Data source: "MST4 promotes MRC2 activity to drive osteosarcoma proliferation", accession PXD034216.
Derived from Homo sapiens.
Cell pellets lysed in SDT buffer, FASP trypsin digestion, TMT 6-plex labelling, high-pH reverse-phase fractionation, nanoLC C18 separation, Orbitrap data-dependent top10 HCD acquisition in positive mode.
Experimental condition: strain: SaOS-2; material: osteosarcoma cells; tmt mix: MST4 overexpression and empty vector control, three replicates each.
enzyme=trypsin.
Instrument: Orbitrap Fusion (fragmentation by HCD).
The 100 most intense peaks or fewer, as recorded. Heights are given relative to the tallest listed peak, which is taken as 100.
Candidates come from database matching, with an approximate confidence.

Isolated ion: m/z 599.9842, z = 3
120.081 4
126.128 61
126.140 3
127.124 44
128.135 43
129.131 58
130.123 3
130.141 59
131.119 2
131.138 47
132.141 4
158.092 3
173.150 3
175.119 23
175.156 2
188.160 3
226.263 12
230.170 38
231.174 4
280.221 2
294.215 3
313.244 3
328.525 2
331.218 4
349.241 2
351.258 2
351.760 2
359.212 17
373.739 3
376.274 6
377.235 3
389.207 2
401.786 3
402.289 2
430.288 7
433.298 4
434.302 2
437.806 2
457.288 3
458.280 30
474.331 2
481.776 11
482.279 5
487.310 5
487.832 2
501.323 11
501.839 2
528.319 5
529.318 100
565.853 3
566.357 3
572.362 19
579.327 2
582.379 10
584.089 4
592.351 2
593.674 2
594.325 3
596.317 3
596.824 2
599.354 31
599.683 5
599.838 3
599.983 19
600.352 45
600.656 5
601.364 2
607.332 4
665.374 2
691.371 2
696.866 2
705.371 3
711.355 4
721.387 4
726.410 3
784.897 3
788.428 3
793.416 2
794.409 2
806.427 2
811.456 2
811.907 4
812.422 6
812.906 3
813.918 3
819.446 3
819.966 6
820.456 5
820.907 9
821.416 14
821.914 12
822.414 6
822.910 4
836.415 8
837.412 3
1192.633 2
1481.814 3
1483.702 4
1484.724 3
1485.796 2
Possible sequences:
#1 [+229.1629]-FTENDSEK[+229.1629]VDR, probability 99%
Modifications: a TMT 6/10/11-plex tag on the N-terminus and a TMT 6/10/11-plex tag on K8
Chemical formula: C71[13C]8H126N18[15N]2O27
Mass error: -0.1 ppm
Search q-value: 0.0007
Source protein: Beta-catenin-like protein 1 (CTNNBL1, Q8WYA6)
Protein positions: 430-440
Species: Homo sapiens
Peaks accounted for:
y1: 175.119
y3: 389.207
y4++: 373.739
y6++: 481.776
y8++: 596.317
y10++: 711.355
b1: 377.235
b3: 607.332
b5: 836.415
b8++: 705.371
b10++: 812.422
y1-NH3: 158.092
b8-NH3++: 696.866
a1: 349.241
a3: 579.327
prec+++: 599.983
Imm-F: 120.081
cleaved tag: 230.170
reporter: 126.128
reporter: 127.124
reporter: 128.135
reporter: 129.131
reporter: 130.141
reporter: 131.138
reporter isotope: 132.141
cleaved tag isotope: 231.174
y6++ isotope: 482.279
y8++ isotope: 596.824
b5 isotope: 837.412